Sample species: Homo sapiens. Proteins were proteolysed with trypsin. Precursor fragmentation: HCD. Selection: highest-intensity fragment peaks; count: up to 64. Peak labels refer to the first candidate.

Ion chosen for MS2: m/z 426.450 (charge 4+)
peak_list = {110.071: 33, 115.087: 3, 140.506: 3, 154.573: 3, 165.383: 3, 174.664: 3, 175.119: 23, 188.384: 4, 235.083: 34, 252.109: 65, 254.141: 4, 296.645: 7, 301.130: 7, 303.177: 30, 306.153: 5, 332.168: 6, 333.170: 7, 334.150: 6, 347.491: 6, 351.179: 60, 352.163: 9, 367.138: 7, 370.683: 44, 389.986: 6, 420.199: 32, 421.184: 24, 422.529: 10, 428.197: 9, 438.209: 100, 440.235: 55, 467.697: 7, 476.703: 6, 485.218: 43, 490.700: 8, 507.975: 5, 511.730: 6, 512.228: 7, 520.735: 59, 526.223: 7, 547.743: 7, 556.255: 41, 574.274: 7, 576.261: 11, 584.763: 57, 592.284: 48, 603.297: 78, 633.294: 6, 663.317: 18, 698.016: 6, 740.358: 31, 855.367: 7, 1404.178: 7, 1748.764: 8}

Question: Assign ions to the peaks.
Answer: 438.209 = b4, 603.297 = y4, 252.109 = b2, 351.179 = b3, 520.735 = y8++, 584.763 = y10++, 440.235 = y3, 592.284 = b6, 370.683 = y5++, 485.218 = y7++, 556.255 = y9++, 235.083 = b2-NH3, 110.071 = Imm-H, 420.199 = b4-H2O, 740.358 = y5, 303.177 = y2, 421.184 = b4-NH3, 175.119 = y1, 663.317 = b7, 422.529 = y11+++, 428.197 = y6++, 512.228 = y8-NH3++, 333.170 = b3-H2O, 526.223 = int(PGAAND), 296.645 = b6++, 367.138 = int(NDH), 547.743 = y9-NH3++, 301.130 = int(HY), 574.274 = b6-H2O, 334.150 = b3-NH3, 332.168 = b7++, 476.703 = y7-NH3++, 347.491 = y8+++, 511.730 = y8-H2O++, 633.294 = y11++

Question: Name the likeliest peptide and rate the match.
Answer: NHVSPGAANDHYHQR - very high, 99%

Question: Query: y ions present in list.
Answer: y1, y2, y3, y4, y5, y6, y7, y8, y9, y10 and y11.

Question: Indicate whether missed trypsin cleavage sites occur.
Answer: None.

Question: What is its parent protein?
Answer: Neuropeptide Y receptor type 2 (NPY2R, P49146), residues 248 to 262.

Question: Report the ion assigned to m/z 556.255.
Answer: The ion at m/z 556.255 is y9++, corresponding to the last 9 residues (AANDHYHQR), charge 2+.